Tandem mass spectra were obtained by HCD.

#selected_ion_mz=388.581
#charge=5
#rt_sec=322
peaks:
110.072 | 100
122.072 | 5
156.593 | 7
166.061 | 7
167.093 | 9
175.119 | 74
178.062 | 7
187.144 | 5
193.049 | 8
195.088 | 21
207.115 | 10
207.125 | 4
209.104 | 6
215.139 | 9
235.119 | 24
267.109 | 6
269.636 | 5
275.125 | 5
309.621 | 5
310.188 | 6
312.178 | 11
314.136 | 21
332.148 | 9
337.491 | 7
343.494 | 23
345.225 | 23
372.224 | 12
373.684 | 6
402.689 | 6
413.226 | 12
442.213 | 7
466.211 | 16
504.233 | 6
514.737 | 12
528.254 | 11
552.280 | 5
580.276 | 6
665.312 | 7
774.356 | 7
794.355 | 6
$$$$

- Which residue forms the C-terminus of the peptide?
  It is arginine (R).

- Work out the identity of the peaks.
  110.072 immonium H | 156.593 y2^2 | 167.093 a2 | 175.119 y1 | 195.088 b2 | 207.115 y3^2 | 207.125 internal-HP-CO | 209.104 internal-HA | 235.119 internal-HP | 267.109 internal-HE | 275.125 internal-HH | 312.178 y2 | 314.136 b3-H2O | 332.148 b3 | 343.494 y8^3 | 413.226 y3 | 466.211 y7^2 | 504.233 y12^3 | 514.737 y8^2 | 528.254 y4 | 580.276 internal-PHAHH | 665.312 y5 | 774.356 b7 | 794.355 y6

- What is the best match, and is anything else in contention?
  - GHHPHAHHPHEHDTHR: 99%

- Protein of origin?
  Histidine-rich glycoprotein (HRG, P04196), residues 363 to 378.

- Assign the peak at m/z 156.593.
  m/z 156.593 corresponds to y2^2, i.e. the last 2 residues (HR), charge 2+.

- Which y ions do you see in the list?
  y1, y2, y3, y4, y5, y6, y7, y8 and y12.